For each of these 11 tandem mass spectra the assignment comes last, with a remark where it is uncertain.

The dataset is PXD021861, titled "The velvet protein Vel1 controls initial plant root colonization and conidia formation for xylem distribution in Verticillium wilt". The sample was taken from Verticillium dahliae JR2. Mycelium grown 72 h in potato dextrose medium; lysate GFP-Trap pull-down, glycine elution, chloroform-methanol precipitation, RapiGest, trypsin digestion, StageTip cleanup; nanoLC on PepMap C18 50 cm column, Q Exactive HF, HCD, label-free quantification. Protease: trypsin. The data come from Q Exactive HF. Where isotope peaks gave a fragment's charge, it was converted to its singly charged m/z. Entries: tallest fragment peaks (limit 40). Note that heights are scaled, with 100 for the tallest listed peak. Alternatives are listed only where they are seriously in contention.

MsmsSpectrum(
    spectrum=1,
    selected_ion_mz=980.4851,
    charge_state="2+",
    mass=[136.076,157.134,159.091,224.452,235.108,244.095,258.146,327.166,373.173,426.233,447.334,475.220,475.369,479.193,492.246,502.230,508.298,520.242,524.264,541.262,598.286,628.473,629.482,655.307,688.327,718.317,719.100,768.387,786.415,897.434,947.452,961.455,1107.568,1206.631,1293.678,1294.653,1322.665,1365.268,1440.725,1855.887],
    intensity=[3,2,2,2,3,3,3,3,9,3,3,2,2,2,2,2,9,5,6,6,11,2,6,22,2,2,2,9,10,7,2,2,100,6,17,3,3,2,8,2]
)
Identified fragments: internal FS at 235.108 | b3 at 258.146 | b4 at 373.173 | a5 at 492.246 | b5-H2O at 502.230 | b5 at 520.242 | y6 at 598.286 | y7 at 655.307 | y8 at 768.387 | y9 at 897.434 | y11 at 1107.568 | y12 at 1206.631 | y13 at 1293.678
Best hit: TGVDFFSVPIELGPN(-17.03)GAEK
Certainty: 70%

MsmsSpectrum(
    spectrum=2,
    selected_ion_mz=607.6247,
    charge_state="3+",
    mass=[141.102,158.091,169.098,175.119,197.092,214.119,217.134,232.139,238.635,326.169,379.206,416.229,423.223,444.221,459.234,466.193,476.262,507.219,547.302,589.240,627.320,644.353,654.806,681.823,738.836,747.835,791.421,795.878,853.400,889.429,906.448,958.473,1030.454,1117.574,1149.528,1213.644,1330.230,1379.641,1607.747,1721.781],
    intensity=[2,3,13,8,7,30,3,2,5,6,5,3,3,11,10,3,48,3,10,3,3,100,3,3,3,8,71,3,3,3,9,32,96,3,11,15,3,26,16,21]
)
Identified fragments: none
Best hit: unidentified

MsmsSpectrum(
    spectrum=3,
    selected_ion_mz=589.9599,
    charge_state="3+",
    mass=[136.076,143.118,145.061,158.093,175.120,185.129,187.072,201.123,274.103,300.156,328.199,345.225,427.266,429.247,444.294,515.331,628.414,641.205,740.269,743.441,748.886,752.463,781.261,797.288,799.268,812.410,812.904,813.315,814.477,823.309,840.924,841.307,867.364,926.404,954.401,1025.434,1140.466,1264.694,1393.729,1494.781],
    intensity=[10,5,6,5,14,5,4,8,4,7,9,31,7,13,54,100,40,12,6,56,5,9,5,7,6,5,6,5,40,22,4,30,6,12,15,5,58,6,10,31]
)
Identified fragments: b2 at 145.061 | y1-NH3 at 158.093 | y1 at 175.120 | internal IA at 185.129 | internal GE at 187.072 | internal VT at 201.123 | b3 at 274.103 | internal IAD at 300.156 | y3-NH3 at 328.199 | y3 at 345.225 | y4-NH3 at 427.266 | y4 at 444.294 | y5 at 515.331 | y6 at 628.414 | b6 at 641.205 | b7 at 740.269 | y7 at 743.441 | y15++ at 812.410 | y15++ isotope at 812.904 | y8 at 814.477 | b8-H2O at 823.309 | y16++ at 840.924 | a9 at 926.404 | b9 at 954.401 | b10 at 1025.434 | b11 at 1140.466 | y12 at 1264.694 | y13 at 1393.729 | y14 at 1494.781
Best hit: SGETEDVTIADIAVGLR with a sodium ion in place of a proton (+21.982 Da); the site is not settled
Certainty: 90%
Taxon: Verticillium dahliae

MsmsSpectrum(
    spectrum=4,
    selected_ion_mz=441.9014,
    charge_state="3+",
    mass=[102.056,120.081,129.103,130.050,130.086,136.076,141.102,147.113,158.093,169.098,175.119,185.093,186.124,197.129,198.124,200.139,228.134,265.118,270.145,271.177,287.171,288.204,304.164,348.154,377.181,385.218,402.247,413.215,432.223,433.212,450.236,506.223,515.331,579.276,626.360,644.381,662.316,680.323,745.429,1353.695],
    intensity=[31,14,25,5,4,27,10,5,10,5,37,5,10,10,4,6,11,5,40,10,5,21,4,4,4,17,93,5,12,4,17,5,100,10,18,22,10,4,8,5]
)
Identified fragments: imm(E) at 102.056 | imm(Y) at 136.076 | y1-NH3 at 158.093 | y1 at 175.119 | internal LN-CO at 200.139 | internal LN at 228.134 | b2-NH3 at 270.145 | y2-NH3 at 271.177 | b2 at 287.171 | y2 at 288.204 | y3-NH3 at 385.218 | y3 at 402.247 | b3-H2O at 432.223 | b3-NH3 at 433.212 | b3 at 450.236 | y4 at 515.331 | b4 at 579.276 | y5-H2O at 626.360 | y5 at 644.381 | b5-H2O at 662.316 | b5 at 680.323 | y6 at 745.429
Best hit: (+57.02)-TKYETELNLR
Certainty: 65%
Also possible: TK(+57.02)YETELNLR, probability 10%

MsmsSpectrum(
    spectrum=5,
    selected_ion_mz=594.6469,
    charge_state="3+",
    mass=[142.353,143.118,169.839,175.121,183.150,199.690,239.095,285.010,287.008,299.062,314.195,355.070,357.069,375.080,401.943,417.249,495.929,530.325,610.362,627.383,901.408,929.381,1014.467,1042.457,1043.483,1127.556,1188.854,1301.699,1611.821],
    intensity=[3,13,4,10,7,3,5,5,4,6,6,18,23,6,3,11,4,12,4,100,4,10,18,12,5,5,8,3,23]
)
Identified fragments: a2 at 143.118 | y1 at 175.121 | y5++ at 314.195 | y3 at 417.249 | y4 at 530.325 | y5-NH3 at 610.362 | y5 at 627.383 | b8 at 929.381 | a9 at 1014.467 | b9 at 1042.457 | y13 at 1611.821
Best hit: AVDDYIETLIPLLER plus a sodium ion in place of a proton (+21.982 Da), site not determined
Certainty: 90%

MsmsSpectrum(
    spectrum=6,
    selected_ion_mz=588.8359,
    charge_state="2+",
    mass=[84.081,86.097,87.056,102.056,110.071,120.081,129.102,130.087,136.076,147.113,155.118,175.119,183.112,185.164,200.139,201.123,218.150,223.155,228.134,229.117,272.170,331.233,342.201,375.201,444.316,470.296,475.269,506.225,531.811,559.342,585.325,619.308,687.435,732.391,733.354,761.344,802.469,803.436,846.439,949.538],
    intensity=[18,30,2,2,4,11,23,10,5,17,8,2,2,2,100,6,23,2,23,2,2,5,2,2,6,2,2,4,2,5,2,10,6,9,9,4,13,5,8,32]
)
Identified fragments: imm(K-NH3) at 84.081 | imm(L/I) at 86.097 | a1 at 87.056 | imm(F) at 120.081 | y1-H2O at 129.102 | y1-NH3 at 130.087 | y1 at 147.113 | a2 at 200.139 | y2-NH3 at 201.123 | y2 at 218.150 | b2 at 228.134 | internal DL at 229.117 | y3 at 331.233 | internal DLI at 342.201 | b3 at 375.201 | y4 at 444.316 | internal KDLI at 470.296 | y8++ at 475.269 | internal FDKD at 506.225 | y9++ at 531.811 | y5 at 559.342 | y6 at 687.435 | b6 at 733.354 | y7 at 802.469 | b7 at 846.439 | y8 at 949.538
Best hit: (+57.02)-GLFDKDLIAK
Certainty: 90%
Monoisotopic mass: 1175.6550 Da
Backbone bonds with an ion: 9 of 9
Taxon: Verticillium dahliae

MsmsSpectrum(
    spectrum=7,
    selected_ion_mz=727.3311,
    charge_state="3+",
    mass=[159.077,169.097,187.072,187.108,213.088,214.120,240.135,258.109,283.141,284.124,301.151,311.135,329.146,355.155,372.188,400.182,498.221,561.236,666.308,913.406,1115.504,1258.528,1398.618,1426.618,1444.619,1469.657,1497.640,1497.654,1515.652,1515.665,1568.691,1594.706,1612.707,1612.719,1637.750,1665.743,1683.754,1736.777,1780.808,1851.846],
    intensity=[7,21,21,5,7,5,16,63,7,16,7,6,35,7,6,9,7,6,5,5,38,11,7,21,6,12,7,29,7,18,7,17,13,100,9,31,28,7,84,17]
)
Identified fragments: a2 at 159.077 | y2-H2O at 169.097 | b2 at 187.072 | y2 at 187.108 | internal AAA at 214.120 | y3-H2O at 240.135 | b3 at 258.109 | a4 at 301.151 | b4-H2O at 311.135 | b4 at 329.146 | a5 at 372.188 | b5 at 400.182 | internal PAAEE at 498.221 | b19++ at 913.406 | y11 at 1115.504 | y14-H2O at 1426.618 | y14 at 1444.619 | y15-H2O at 1497.654 | y15 at 1515.665 | y16-H2O at 1594.706 | y16 at 1612.719 | y17-H2O at 1665.743 | y17 at 1683.754 | y18 at 1780.808 | y19 at 1851.846
Best hit: ADAAAPAPAAEEPKAEEPAPAAP + a calcium ion in place of two protons (+37.947 Da) (site open)
Certainty: 90%
Taxon: Verticillium dahliae

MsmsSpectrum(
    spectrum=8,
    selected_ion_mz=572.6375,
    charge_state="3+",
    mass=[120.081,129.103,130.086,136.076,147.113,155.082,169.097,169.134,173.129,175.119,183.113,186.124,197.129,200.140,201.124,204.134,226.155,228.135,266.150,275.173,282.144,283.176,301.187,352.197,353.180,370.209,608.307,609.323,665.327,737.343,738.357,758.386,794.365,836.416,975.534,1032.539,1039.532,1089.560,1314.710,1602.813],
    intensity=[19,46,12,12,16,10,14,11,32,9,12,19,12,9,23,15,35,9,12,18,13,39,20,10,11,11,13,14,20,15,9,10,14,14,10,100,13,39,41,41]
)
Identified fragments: imm(F) at 120.081 | y1-H2O at 129.103 | y1-NH3 at 130.086 | y1 at 147.113 | internal PV-CO at 169.134 | a2 at 173.129 | b2-H2O at 183.113 | internal PV at 197.129 | y2-H2O at 200.140 | b2 at 201.124 | internal PK(+57.02) at 283.176 | y5 at 608.307 | y6 at 737.343 | y13++ at 758.386 | y7 at 836.416 | y9 at 1032.539 | y11 at 1314.710 | y14 at 1602.813
Best hit: LSSNPK(+57.02)PVVEFNEAK
Certainty: 70%

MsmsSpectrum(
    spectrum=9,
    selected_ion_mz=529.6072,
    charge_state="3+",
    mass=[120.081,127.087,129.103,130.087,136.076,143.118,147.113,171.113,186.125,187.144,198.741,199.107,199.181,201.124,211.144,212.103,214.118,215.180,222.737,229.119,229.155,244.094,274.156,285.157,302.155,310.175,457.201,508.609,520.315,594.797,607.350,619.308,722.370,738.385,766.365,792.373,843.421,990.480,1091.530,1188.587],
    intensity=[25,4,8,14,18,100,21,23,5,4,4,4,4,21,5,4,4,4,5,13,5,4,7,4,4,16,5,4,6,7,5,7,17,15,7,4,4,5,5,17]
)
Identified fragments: imm(F) at 120.081 | y1-H2O at 129.103 | y1-NH3 at 130.087 | imm(Y) at 136.076 | a2 at 143.118 | y1 at 147.113 | b2 at 171.113 | internal PT at 199.107 | internal VE-CO at 201.124 | internal PL at 211.144 | internal VE at 229.119 | y2 at 310.175 | y4 at 520.315 | y10++ at 594.797 | y5 at 607.350 | y7 at 843.421 | y8 at 990.480 | y9 at 1091.530 | y10 at 1188.587
Best hit: GIVEPTFVDSPLYK with a sodium ion in place of a proton (+21.982 Da); the site is not settled
Certainty: 90%
Taxon: Verticillium dahliae

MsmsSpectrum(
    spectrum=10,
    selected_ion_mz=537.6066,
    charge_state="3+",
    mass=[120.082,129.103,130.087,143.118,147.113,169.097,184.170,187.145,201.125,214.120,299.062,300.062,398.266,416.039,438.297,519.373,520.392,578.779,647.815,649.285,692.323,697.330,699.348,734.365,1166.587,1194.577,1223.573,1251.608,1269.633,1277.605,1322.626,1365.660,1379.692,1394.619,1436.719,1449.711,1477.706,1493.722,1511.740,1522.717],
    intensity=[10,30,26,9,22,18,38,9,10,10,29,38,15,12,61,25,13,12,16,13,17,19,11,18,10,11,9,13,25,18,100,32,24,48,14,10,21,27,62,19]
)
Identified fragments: y1-H2O at 129.103 | y1-NH3 at 130.087 | y1 at 147.113 | y2-NH3 at 201.125 | b2 at 214.120 | y11++ at 578.779 | y13++ at 699.348 | b11 at 1194.577 | y12-H2O at 1251.608 | y12 at 1269.633 | b12 at 1322.626 | y13-H2O at 1379.692 | y14-H2O at 1493.722 | y14 at 1511.740
Best hit: VNQIGTLTESIQAAK with a calcium ion in place of two protons (+37.947 Da) (unlocalised)
Certainty: 90%
Taxon: Verticillium dahliae

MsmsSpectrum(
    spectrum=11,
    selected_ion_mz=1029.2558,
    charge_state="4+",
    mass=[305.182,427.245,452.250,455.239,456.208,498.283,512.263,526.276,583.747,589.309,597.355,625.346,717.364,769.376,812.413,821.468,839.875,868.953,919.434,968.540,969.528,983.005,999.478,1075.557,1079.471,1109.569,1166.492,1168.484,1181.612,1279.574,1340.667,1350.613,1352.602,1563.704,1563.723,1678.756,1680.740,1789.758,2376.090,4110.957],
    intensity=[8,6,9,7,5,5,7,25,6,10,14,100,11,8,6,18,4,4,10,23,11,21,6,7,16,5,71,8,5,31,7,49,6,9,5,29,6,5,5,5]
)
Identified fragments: y3 at 305.182 | a4 at 427.245 | y4 at 452.250 | b4 at 455.239 | internal PDDK at 456.208 | a5 at 498.283 | b5 at 526.276 | y10++ at 583.747 | y5 at 589.309 | a6 at 597.355 | b6 at 625.346 | y6 at 717.364 | b15++ at 812.413 | b8 at 821.468 | y16++ at 839.875 | b16++ at 868.953 | y8 at 919.434 | b9 at 968.540 | b18++ at 983.005 | y9 at 1079.471 | b21-H2O++ at 1109.569 | y10 at 1166.492 | y11 at 1279.574 | y12 at 1350.613 | y15 at 1563.723 | y16 at 1678.756
Best hit: LFGHAVPVFPDDKEAILDLASAQN(+0.98)GGVAISC(+57.02)SDQHFGTK via the M+1 peak
Certainty: 90%
Monoisotopic mass: 4111.9949 Da
Backbone bonds with an ion: 19 of 38